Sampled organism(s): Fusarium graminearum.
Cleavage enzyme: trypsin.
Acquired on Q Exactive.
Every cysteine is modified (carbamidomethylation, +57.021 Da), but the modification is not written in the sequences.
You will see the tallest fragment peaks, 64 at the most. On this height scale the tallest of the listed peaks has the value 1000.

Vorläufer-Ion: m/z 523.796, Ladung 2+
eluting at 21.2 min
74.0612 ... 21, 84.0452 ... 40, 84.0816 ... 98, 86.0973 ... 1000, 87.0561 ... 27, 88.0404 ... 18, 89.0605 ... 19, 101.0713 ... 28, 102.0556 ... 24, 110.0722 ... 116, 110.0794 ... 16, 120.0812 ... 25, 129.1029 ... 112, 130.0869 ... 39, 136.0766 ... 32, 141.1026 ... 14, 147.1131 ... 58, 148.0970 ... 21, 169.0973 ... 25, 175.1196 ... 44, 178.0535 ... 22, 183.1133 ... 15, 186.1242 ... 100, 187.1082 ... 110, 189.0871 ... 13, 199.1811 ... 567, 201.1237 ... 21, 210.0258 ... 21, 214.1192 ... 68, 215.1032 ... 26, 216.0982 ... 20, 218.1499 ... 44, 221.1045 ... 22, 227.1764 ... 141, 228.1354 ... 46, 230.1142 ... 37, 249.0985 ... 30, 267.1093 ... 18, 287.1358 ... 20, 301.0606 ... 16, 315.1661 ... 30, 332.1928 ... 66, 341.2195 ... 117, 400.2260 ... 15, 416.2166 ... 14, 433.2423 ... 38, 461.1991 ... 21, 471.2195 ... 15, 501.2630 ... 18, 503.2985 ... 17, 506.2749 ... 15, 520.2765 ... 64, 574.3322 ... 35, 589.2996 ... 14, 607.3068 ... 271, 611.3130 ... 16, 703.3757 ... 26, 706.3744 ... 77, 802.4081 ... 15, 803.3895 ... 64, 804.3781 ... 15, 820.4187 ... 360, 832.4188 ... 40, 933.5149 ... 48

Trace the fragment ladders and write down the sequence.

The precursor's neutral mass is 1045.577 Da, given m/z 523.796 and charge 2+.

Series: y; read from: C-terminus; start: water plus a proton (19.018):
y1 147.1131: +128.0953 = K
y2 218.1499: +71.0368 = A
y3 332.1928: +114.0429 = N
y4 433.2423: +101.0495 = T
y5 520.2765: +87.0342 = S
y6 607.3068: +87.0303 = S
y7 706.3744: +99.0676 = V
y8 820.4187: +114.0443 = N
Subtract the last y ion from the whole peptide (MH+): 226.17 = a mass that would fit L/I + L/I

Series: b; read from: N-terminus; start: a proton (1.007):
b2 227.1764: +226.1691 = a mass that would fit L/I + L/I
b3 341.2195: +114.0431 = N

Result: [226.1691]NVSSTNAK, incomplete where a mass is shown.

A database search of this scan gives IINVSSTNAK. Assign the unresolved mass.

226.1691 Da is II, whose residues add up to 226.168.
Whole peptide: calculated 1045.577 Da, measured 1045.577.

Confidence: near certain, 99%
Fragment assignments:
147.1131,y1
218.1499,y2
332.1928,y3
433.2423,y4
520.2765,y5
607.3068,y6
706.3744,y7
820.4187,y8
227.1764,b2
341.2195,b3
129.1029,y1-H2O
130.0869,y1-NH3
201.1237,y2-NH3
315.1661,y3-NH3
416.2166,y4-NH3
589.2996,y6-H2O
802.4081,y8-H2O
803.3895,y8-NH3
199.1811,a2
169.0973,internal VS-H2O
186.1242,internal NV-CO
187.1082,internal VS
189.0871,internal ST
214.1192,internal NV
216.0982,internal TN
228.1354,internal IN
287.1358,internal TNA
74.0612,immonium T
84.0816,immonium K-NH3
86.0973,immonium L/I
87.0561,immonium N
Apparently also in the isolation window: DVEEASLQR/2 at m/z 523.76, with y1 175.1196, b2 215.1032, y4 503.2985, y5 574.3322, y6 703.3757, y7 832.4188